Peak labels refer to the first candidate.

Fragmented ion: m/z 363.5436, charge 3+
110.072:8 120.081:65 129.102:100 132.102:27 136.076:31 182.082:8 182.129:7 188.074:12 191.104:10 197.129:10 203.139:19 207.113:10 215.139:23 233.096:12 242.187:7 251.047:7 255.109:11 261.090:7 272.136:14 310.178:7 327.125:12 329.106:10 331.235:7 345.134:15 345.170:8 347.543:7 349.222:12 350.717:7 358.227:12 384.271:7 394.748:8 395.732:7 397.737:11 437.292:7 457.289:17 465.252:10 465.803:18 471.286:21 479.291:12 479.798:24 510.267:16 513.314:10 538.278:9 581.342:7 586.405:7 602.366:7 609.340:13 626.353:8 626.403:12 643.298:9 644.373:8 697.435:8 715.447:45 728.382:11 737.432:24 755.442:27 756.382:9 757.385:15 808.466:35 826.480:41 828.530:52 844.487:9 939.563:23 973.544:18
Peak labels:
| m/z | ion |
|---|---|
| 828.530 | y7 |
| 715.447 | y6 |
| 132.102 | y1 |
| 939.563 | y8-18 |
| 203.139 | y2 |
| 349.222 | y6-18^2 |
| 358.227 | y6^2 |
| 479.291 | y8^2 |
| 233.096 | a2 |
| 513.314 | internal ERVK |
| 697.435 | y6-18 |
| 261.090 | b2 |
| 586.405 | y5 |
| 331.235 | y3 |
| 384.271 | internal RVK |
First choice: MELERVKAL - 0.99
Precursor error: +2.8 ppm | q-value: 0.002 | Source protein: Bifunctional apoptosis regulator (BFAR, Q9NZS9) | Residues: 241-249 | Organism: Homo sapiens | Residues the ladder does not order: R5-V6

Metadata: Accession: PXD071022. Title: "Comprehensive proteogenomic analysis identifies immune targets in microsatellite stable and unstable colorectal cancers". The biological source of the sample is Homo sapiens. Sample conditions: material: primary tumor tissue (colon); clinical group: colorectal adenocarcinoma; extract: HLA class I peptides (W6/32 immunoprecipitation). Prep note: protease digestion skipped. The instrument used was Orbitrap Ascend.